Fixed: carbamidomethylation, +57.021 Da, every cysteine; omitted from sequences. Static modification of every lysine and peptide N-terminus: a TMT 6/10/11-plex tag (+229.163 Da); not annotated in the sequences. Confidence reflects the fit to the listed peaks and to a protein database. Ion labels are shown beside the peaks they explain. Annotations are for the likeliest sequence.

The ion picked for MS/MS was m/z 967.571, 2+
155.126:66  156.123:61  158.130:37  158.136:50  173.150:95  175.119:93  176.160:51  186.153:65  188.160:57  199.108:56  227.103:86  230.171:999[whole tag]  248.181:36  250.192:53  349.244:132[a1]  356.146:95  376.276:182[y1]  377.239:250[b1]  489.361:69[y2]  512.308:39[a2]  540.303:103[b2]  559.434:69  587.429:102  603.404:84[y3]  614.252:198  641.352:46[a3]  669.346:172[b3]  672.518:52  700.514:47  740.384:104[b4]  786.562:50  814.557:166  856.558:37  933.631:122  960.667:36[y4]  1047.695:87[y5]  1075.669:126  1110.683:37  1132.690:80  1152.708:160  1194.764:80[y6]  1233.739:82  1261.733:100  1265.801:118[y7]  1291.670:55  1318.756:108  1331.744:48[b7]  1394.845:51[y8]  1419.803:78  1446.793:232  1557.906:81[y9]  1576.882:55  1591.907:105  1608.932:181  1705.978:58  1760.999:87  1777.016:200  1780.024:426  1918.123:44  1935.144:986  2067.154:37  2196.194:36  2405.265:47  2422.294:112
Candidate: FYEAFSKNLK (0.99)
PTMs: only the fixed ones
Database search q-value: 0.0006
Species: Homo sapiens
Neutral mass: 1933.127 Da
Residues whose order the peaks leave open: none

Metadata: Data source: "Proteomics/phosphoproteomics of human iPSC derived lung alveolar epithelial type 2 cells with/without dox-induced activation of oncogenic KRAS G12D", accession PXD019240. organism=Homo sapiens. Recorded for this sample: strain: iPSC line with NKX2-1 GFP and SFTPC tdTomato reporters; material: iPSC-derived alveolar epithelial type 2 cells; genotype: doxycycline-inducible KRAS G12D in AAVS1; extract: whole proteome; tmt mix: doxycycline vs vehicle. Enzyme used for proteolysis: trypsin. Note that the instrument was Q Exactive HF-X. Fragment peaks have been charge-reduced to 1+ wherever their charge could be determined.